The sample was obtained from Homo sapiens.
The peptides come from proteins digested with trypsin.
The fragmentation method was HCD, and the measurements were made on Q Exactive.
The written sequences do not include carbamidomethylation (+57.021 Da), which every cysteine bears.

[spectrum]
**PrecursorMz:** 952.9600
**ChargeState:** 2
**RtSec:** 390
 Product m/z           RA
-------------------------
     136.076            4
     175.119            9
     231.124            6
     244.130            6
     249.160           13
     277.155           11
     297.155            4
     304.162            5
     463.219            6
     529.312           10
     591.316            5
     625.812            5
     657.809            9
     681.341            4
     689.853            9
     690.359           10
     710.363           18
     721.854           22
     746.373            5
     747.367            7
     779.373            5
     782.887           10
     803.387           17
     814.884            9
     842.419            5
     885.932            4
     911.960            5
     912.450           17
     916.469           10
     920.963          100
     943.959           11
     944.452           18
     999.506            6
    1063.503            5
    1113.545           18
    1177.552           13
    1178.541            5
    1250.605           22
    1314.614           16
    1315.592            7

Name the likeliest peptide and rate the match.
YIADKHNM[Oxidation]LGGCPKER
Confidence: 99%

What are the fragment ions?
136.076 [Y immonium], 175.119 [y(1)+], 244.130 [int(DK)], 249.160 [a(2)+], 277.155 [b(2)+], 304.162 [y(2)+], 463.219 [b(4)+], 529.312 [y(4)+], 591.316 [b(5)+], 625.812 [y(11)-CH4SO++], 657.809 [y(11)++], 689.853 [y(12)-CH4SO++], 690.359 [y(12)-CH4SO++ isotope], 710.363 [b(6)-H2O+], 721.854 [y(12)++], 746.373 [y(6)+], 747.367 [y(13)-CH4SO++], 779.373 [y(13)++], 782.887 [y(14)-CH4SO++], 803.387 [y(7)+], 814.884 [y(14)++], 842.419 [b(7)+], 916.469 [y(8)+], 920.963 [p-CH4SO++], 943.959 [p-H2O++], 944.452 [p-NH3++], 999.506 [y(9)-CH4SO+], 1063.503 [y(9)+], 1113.545 [y(10)-CH4SO+], 1177.552 [y(10)+], 1250.605 [y(11)-CH4SO+], 1314.614 [y(11)+]

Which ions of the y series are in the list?
y1, y2, y4, y6, y7, y8, y9, y10, y11, y12, y13 and y14.

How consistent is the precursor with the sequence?
The m/z should be 952.9589 in theory, so the error is +1.1 ppm.